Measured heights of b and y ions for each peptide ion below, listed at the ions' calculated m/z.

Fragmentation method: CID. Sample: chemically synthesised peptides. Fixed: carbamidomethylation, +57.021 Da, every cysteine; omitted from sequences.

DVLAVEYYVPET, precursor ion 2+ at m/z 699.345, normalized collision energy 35
215.1026 [2] <b2>
249.1081 [1] <y2>
328.1867 [15] <b3>
346.1609 [60] <y3>
399.2238 [14] <b4>
445.2293 [11] <y4>
498.2922 [29] <b5>
608.2926 [11] <y5>
627.3348 [30] <b6>
771.3560 [32] <y6>
790.3981 [11] <b7>
900.3986 [46] <y7>
953.4615 [23] <b8>
999.4670 [8] <y8>
1052.5299 [100] <b9>
1070.5040 [7] <y9>
1149.5826 [3] <b10>
1183.5881 [1] <y10>
1278.6252 [4] <b11>
1282.6565 [1] <y11>

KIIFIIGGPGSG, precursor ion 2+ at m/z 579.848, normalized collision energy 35
163.0713 [1] <y2>
220.0928 [1] <y3>
242.1863 [2] <b2>
317.1456 [11] <y4>
355.2704 [14] <b3>
374.1670 [8] <y5>
393.2678 [1] <b7^2>
431.1885 [43] <y6>
470.3049 [1] <b9^2>
498.8157 [1] <b10^2>
502.3388 [15] <b4>
542.3317 [14] <b11^2>
544.2725 [100] <y7>
615.4229 [97] <b5>
657.3566 [15] <y8>
728.5069 [69] <b6>
785.5284 [7] <b7>
804.4250 [27] <y9>
842.5499 [9] <b8>
917.5091 [6] <y10>
939.6026 [1] <b9>
996.6241 [3] <b10>
1030.5931 [1] <y11>

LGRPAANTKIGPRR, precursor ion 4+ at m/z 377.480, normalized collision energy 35
111.0782 [1] <y2^3>
164.1106 [1] <b3^2>
171.1128 [1] <b2>
175.1190 [2] <y1>
200.1310 [1] <y5^3>
243.1508 [4] <y4^2>
248.1555 [1] <b5^2>
276.5118 [3] <y7^3>
283.6741 [5] <b6^2>
299.6928 [10] <y5^2>
303.8470 [1] <b9^3>
314.5262 [5] <y8^3>
327.2139 [2] <b3>
331.2201 [1] <y2>
338.2052 [3] <y9^3>
340.6956 [3] <b7^2>
341.5417 [1] <b10^3>
360.5489 [1] <b11^3>
361.8842 [1] <y10^3>
363.7403 [10] <y6^2>
391.2194 [1] <b8^2>
394.2352 [4] <y11^3>
414.2641 [18] <y7^2>
424.2667 [1] <b4>
428.2728 [1] <y3>
444.9335 [6] <b13^3>
446.2689 [6] <y12^3>
455.2669 [1] <b9^2>
465.2760 [100] <y13^3>
471.2856 [17] <y8^2>
485.2943 [1] <y4>
495.3038 [4] <b5>
506.8042 [4] <y9^2>
540.3196 [1] <b11^2>
542.3227 [1] <y10^2>
566.3409 [5] <b6>
590.8491 [4] <y11^2>
598.3784 [1] <y5>
666.8966 [1] <b13^2>
680.3839 [2] <b7>
697.4104 [1] <y13^2>
726.4733 [1] <y6>
781.4315 [1] <b8>
909.5265 [1] <b9>

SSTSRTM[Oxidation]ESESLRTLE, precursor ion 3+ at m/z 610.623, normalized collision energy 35
175.0713 [1] <b2>
260.1297 [1] <b5^2>
261.1445 [2] <y2>
276.1190 [1] <b3>
316.1923 [1] <y5^2>
359.7083 [2] <y6^2>
362.1922 [2] <y3>
363.1510 [1] <b4>
384.1713 [1] <b7^2>
424.2296 [1] <y7^2>
448.6925 [3] <b8^2>
467.7456 [1] <y8^2>
492.2086 [8] <b9^2>
518.2933 [16] <y4>
519.2521 [7] <b5>
532.2669 [2] <y9^2>
600.2458 [3] <b11^2>
605.7846 [1] <y10^2>
620.2998 [1] <b6>
631.3774 [9] <y5>
656.3085 [5] <y11^2>
656.7879 [5] <b12^2>
718.4094 [26] <y6>
734.8384 [18] <b13^2>
767.3352 [2] <b7>
777.8751 [10] <y13^2>
785.3623 [25] <b14^2>
828.3989 [34] <y14^2>
841.9044 [100] <b15^2>
847.4520 [8] <y7>
871.9149 [2] <y15^2>
896.3778 [2] <b8>
934.4840 [3] <y8>
983.4099 [1] <b9>
1063.5266 [1] <y9>
1112.4524 [1] <b10>
1199.4845 [1] <b11>
1210.5620 [1] <y10>
1311.6096 [1] <y11>
1312.5685 [1] <b12>

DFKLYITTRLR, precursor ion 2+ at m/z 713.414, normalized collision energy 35
263.1026 [1] <b2>
288.2030 [2] <y2>
334.1761 [1] <b5^2>
380.2454 [1] <y6^2>
391.1976 [1] <b3>
441.2420 [1] <b7^2>
444.3041 [1] <y3>
461.7771 [1] <y7^2>
491.7658 [1] <b8^2>
504.2816 [9] <b4>
518.3191 [5] <y8^2>
545.3518 [2] <y4>
582.3666 [3] <y9^2>
626.3585 [2] <b10^2>
646.3995 [7] <y5>
655.9008 [100] <y10^2>
667.3450 [5] <b5>
759.4835 [5] <y6>
780.4291 [2] <b6>
881.4767 [1] <b7>
922.5469 [7] <y7>
982.5244 [1] <b8>
1035.6310 [3] <y8>
1138.6255 [2] <b9>
1251.7096 [5] <b10>